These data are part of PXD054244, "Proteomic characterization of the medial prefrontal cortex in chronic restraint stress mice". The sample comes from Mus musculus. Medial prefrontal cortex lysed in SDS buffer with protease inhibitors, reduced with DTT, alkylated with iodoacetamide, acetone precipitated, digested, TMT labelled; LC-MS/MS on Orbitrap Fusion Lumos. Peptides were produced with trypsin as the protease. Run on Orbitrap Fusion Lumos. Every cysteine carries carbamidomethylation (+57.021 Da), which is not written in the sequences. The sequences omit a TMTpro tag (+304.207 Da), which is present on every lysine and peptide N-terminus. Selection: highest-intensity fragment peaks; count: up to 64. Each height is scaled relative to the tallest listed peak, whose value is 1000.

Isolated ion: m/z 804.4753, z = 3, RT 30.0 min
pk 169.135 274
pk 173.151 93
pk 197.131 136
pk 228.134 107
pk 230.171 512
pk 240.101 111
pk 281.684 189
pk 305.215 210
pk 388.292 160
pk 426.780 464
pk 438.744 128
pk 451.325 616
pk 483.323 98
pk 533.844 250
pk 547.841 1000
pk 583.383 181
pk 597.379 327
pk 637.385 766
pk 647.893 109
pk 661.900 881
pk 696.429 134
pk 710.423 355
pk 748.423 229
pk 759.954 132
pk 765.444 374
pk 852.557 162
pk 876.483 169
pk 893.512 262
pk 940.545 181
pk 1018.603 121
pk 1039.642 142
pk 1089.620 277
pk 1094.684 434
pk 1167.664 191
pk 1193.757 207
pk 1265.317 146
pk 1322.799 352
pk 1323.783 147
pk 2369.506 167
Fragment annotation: 451.325: y1+, 637.385: y3+, 765.444: y4+, 893.512: y5+, 1089.620: y7+, 852.557: b2+, 426.780: b2++, 483.323: b3++, 1094.684: b4+, 547.841: b4++, 1193.757: b5+, 597.379: b5++, 1322.799: b6+, 661.900: b6++, 710.423: b7++, 759.954: b8++, 281.684: y2-H2O++, 748.423: y4-NH3+, 876.483: y5-NH3+, 438.744: y5-NH3++, 169.135: internal-PV-CO, 197.131: internal-PV, 228.134: internal-VQ, 305.215: cleaved tag
First choice: KDIEVEPVQQGEK (almost certain)
Mods: only the fixed ones
Molecular formula: C88[13C]21H182N20[15N]6O33
Calculated mass: 2410.3889 Da
Share of listed intensity explained: 75%
Bonds covered: 10 of 12
Protein match: Rho-associated protein kinase 1 (Rock1, P70335)
Residues: 1208-1220
Protein's organism: Mus musculus
Order taken from the database: K1-D2, G11-E12